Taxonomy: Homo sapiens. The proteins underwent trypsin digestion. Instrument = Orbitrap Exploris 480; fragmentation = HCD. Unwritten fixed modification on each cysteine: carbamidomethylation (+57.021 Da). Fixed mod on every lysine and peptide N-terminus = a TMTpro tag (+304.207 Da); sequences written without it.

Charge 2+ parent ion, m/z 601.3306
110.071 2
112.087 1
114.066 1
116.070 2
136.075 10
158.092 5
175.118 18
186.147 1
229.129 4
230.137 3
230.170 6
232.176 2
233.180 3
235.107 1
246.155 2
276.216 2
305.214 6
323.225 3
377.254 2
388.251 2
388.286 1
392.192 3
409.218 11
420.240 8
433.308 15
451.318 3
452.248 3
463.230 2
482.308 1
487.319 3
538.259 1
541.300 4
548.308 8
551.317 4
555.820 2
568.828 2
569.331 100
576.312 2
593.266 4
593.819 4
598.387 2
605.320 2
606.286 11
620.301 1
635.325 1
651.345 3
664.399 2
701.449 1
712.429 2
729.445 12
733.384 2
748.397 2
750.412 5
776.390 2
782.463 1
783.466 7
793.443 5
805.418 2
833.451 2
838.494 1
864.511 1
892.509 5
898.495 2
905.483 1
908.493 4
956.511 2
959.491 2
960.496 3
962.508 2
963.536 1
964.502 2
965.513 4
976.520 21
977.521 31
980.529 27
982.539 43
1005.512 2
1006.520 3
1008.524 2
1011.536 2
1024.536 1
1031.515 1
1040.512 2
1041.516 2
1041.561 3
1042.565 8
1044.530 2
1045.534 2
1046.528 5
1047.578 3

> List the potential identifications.
- M(+15.99)VIEYAR - 99%

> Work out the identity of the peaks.
- 112.087: immonium R-NH3
- 136.075: immonium Y
- 158.092: y(1)-NH3
- 175.118: y(1)
- 229.129: y(2)-NH3
- 246.155: y(2)
- 305.214: tag ion
- 392.192: y(3)-NH3
- 409.218: y(3)
- 452.248: b(1)
- 487.319: b(2)-CH4SO
- 538.259: y(4)
- 551.317: b(2)
- 569.331: prec-CH4SO++
- 651.345: y(5)
- 664.399: b(3)
- 729.445: b(4)-CH4SO
- 733.384: y(6)-NH3
- 750.412: y(6)
- 793.443: b(4)
- 892.509: b(5)-CH4SO
- 956.511: b(5)

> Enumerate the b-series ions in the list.
b1, b2, b3, b4 and b5.

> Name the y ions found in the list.
y1, y2, y3, y4, y5 and y6.

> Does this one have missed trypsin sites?
None.

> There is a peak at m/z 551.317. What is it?
The peak at m/z 551.317 is the ion b(2), which here means the first 2 residues (MV), charge 1+.